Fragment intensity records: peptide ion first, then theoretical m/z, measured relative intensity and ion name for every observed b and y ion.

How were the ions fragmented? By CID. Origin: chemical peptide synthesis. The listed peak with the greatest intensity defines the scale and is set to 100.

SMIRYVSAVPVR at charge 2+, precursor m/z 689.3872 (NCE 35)
BEGIN PEAKS
219.080 [2] <b2>
274.187 [2] <y2>
332.164 [2] <b3>
371.240 [25] <y3>
454.737 [2] <b8²⁺>
470.309 [12] <y4>
488.265 [20] <b4>
504.271 [2] <b9²⁺>
523.809 [9] <y9²⁺>
541.346 [13] <y5>
552.797 [2] <b10²⁺>
580.351 [7] <y10²⁺>
602.331 [2] <b11²⁺>
628.378 [47] <y6>
651.328 [7] <b5>
727.446 [41] <y7>
750.397 [7] <b6>
837.429 [3] <b7>
890.509 [75] <y8>
908.466 [22] <b8>
1007.534 [100] <b9>
1104.587 [3] <b10>
1203.655 [47] <b11>
END PEAKS

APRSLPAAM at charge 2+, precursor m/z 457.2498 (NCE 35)
BEGIN PEAKS
150.058 [16] <y1>
221.095 [11] <y2>
292.133 [1] <y3>
311.687 [3] <b6²⁺>
347.206 [10] <b7²⁺>
382.724 [100] <b8²⁺>
389.185 [18] <y4>
421.731 [4] <y8²⁺>
525.314 [21] <b5>
622.367 [1] <b6>
693.404 [25] <b7>
764.441 [51] <b8>
END PEAKS

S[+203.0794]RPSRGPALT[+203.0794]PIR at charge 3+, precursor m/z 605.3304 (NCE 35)
BEGIN PEAKS
175.119 [6] <y1>
385.256 [5] <y3>
394.206 [6] <b5²⁺>
422.717 [3] <b6²⁺>
447.220 [7] <b2>
471.244 [1] <b7²⁺>
506.762 [4] <b8²⁺>
514.293 [1] <y8²⁺>
544.273 [2] <b3>
563.304 [3] <b9²⁺>
592.343 [4] <y9²⁺>
631.305 [1] <b4>
684.386 [54] <y11²⁺>
715.368 [20] <b10²⁺>
763.894 [5] <b11²⁺>
787.406 [11] <b5>
820.436 [100] <b12²⁺>
844.427 [1] <b6>
END PEAKS

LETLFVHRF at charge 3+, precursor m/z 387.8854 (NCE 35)
BEGIN PEAKS
243.134 [15] <b2>
353.195 [5] <y5²⁺>
409.737 [3] <y6²⁺>
459.246 [4] <y3>
460.261 [100] <y7²⁺>
498.785 [1] <b8²⁺>
524.782 [24] <y8²⁺>
558.315 [2] <y4>
705.383 [3] <y5>
END PEAKS

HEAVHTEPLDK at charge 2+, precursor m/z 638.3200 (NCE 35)
BEGIN PEAKS
262.140 [11] <y2>
267.109 [33] <b2>
301.163 [6] <y5²⁺>
338.146 [11] <b3>
420.217 [3] <y7²⁺>
437.214 [36] <b4>
472.277 [81] <y4>
505.269 [6] <y9²⁺>
507.754 [8] <b9²⁺>
565.267 [97] <b10²⁺>
569.791 [36] <y10²⁺>
574.273 [56] <b5>
601.319 [14] <y5>
675.321 [8] <b6>
702.367 [28] <y6>
804.363 [72] <b7>
839.426 [61] <y7>
901.416 [3] <b8>
938.494 [25] <y8>
1009.531 [100] <y9>
1014.500 [14] <b9>
1129.527 [22] <b10>
1138.574 [19] <y10>
END PEAKS

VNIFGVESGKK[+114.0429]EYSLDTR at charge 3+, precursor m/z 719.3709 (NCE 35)
BEGIN PEAKS
214.119 [12] <b2>
276.167 [44] <y2>
327.203 [18] <b3>
391.194 [4] <y3>
442.211 [1] <y7²⁺>
474.271 [6] <b4>
504.278 [7] <y4>
516.280 [1] <b10²⁺>
531.293 [6] <b5>
563.280 [8] <y8²⁺>
591.310 [20] <y5>
627.328 [5] <y9²⁺>
630.361 [10] <b6>
637.349 [12] <b11²⁺>
655.839 [14] <y10²⁺>
699.355 [33] <y11²⁺>
701.870 [38] <b12²⁺>
754.373 [42] <y6>
759.404 [6] <b7>
763.876 [53] <y12²⁺>
783.402 [21] <b13²⁺>
813.410 [26] <y13²⁺>
826.918 [5] <b14²⁺>
841.921 [87] <y14²⁺>
846.436 [4] <b8>
883.416 [20] <y7>
903.457 [3] <b9>
915.455 [100] <y15²⁺>
940.973 [34] <b16²⁺>
971.997 [46] <y16²⁺>
991.497 [2] <b17²⁺>
1029.019 [18] <y17²⁺>
1031.552 [3] <b10>
1125.553 [3] <y8>
END PEAKS

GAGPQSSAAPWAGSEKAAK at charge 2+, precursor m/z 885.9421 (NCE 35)
BEGIN PEAKS
283.140 [2] <b4>
411.199 [2] <b5>
417.282 [3] <y4>
498.231 [2] <b6>
546.325 [2] <y5>
585.263 [2] <b7>
633.357 [3] <y6>
656.300 [3] <b8>
690.378 [11] <y7>
727.337 [10] <b9>
761.415 [10] <y8>
777.371 [2] <b17²⁺>
793.402 [16] <y16²⁺>
812.889 [10] <b18²⁺>
821.913 [33] <y17²⁺>
824.390 [2] <b10>
857.431 [2] <y18²⁺>
947.495 [3] <y9>
1010.469 [3] <b11>
1044.547 [100] <y10>
1081.506 [5] <b12>
1115.584 [32] <y11>
1186.621 [17] <y12>
1273.654 [16] <y13>
1354.602 [3] <b15>
1360.686 [12] <y14>
1482.697 [2] <b16>
1488.744 [1] <y15>
1553.734 [2] <b17>
1624.771 [2] <b18>
END PEAKS

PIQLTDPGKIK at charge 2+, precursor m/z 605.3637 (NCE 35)
BEGIN PEAKS
211.144 [5] <b2>
260.197 [3] <y2>
339.203 [19] <b3>
452.287 [9] <b4>
500.295 [16] <y9²⁺>
532.311 [1] <b10²⁺>
542.366 [100] <y5>
553.334 [6] <b5>
556.837 [7] <y10²⁺>
657.393 [7] <y6>
668.361 [59] <b6>
758.441 [19] <y7>
822.436 [1] <b8>
871.525 [18] <y8>
950.531 [6] <b9>
999.583 [17] <y9>
1063.615 [6] <b10>
END PEAKS

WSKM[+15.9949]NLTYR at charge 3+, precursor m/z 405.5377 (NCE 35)
BEGIN PEAKS
175.119 [1] <y1>
220.119 [2] <y3²⁺>
274.119 [2] <b2>
276.661 [2] <y4²⁺>
333.682 [1] <y5²⁺>
338.182 [24] <y2>
388.692 [39] <b6²⁺>
439.230 [100] <y3>
471.247 [16] <y7²⁺>
514.763 [73] <y8²⁺>
520.747 [2] <b8²⁺>
549.249 [1] <b4>
552.314 [5] <y4>
663.292 [2] <b5>
END PEAKS

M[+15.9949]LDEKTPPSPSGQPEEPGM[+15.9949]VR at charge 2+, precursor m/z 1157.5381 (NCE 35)
BEGIN PEAKS
505.196 [7] <b4>
575.297 [20] <y5>
633.291 [7] <b5>
704.340 [7] <y6>
734.339 [37] <b6>
790.872 [20] <y15²⁺>
905.444 [10] <y17²⁺>
930.435 [23] <y8>
969.965 [83] <y18²⁺>
1015.477 [7] <b9>
1027.478 [3] <y19²⁺>
1112.529 [7] <b10>
1299.600 [20] <y12>
1384.641 [7] <b13>
1386.632 [7] <y13>
1483.685 [7] <y14>
1580.737 [100] <y15>
1610.737 [7] <b15>
1681.785 [13] <y16>
1739.779 [13] <b16>
END PEAKS

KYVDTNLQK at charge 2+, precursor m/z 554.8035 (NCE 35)
BEGIN PEAKS
275.171 [11] <y2>
292.166 [9] <b2>
388.255 [4] <y3>
391.234 [7] <b3>
417.721 [2] <b7²⁺>
481.751 [1] <b8²⁺>
490.756 [2] <y8²⁺>
502.298 [4] <y4>
506.261 [28] <b4>
603.346 [41] <y5>
607.309 [2] <b5>
718.373 [31] <y6>
721.352 [6] <b6>
817.441 [73] <y7>
834.436 [10] <b7>
962.494 [19] <b8>
980.505 [100] <y8>
END PEAKS